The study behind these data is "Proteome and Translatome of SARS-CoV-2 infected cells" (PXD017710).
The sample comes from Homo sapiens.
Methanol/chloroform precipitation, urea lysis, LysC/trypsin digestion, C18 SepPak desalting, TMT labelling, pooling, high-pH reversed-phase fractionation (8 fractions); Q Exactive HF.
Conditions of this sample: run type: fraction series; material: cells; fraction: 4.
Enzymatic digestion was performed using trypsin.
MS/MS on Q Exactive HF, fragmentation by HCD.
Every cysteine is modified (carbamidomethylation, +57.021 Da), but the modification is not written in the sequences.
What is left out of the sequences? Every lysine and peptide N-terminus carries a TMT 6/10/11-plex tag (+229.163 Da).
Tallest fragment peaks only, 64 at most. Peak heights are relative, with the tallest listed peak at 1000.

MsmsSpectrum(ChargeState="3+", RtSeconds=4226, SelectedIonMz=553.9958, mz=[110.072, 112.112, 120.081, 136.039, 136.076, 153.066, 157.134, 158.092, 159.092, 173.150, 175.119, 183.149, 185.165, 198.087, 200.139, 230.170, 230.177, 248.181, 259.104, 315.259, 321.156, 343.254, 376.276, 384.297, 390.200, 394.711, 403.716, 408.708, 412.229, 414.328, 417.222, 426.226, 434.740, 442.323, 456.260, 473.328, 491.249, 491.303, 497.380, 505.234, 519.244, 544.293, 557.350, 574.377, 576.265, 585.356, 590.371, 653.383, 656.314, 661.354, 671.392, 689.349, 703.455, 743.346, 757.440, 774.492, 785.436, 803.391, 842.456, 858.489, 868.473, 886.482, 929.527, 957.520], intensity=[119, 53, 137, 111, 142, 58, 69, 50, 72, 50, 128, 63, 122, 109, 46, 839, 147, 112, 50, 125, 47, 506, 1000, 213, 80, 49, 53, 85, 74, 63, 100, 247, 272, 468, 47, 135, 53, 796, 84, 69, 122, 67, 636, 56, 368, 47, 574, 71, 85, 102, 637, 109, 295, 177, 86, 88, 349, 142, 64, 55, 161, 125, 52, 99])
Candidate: LVDNNTALVDK
Probability: 0.99
Mods: only the fixed ones; Theoretical neutral mass: 1658.9609 Da; Mass error: +2.8 ppm; Cleavages seen: 10 of 10; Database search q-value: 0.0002; Source protein: Microtubule-associated tumor suppressor 1 (MTUS1, Q9ULD2); Neutral mass: 1658.966 Da
Explained peaks: {"230.170": "whole tag", "315.259": "a1", "343.254": "b1", "376.276": "y1", "414.328": "a2", "442.323": "b2", "491.303": "y2", "557.350": "b3", "590.371": "y3", "653.383": "b4-H2O", "671.392": "b4", "703.455": "y4", "757.440": "a5", "774.492": "y5", "785.436": "b5", "858.489": "a6", "868.473": "b6-H2O", "886.482": "b6", "929.527": "a7", "957.520": "b7"}
Looks chimeric with: CEGINISGNFYR (3+, m/z 553.61): y1 175.119, b2 519.244, b3 576.265, y5 656.314, b4 689.349, y6 743.346, b5 803.391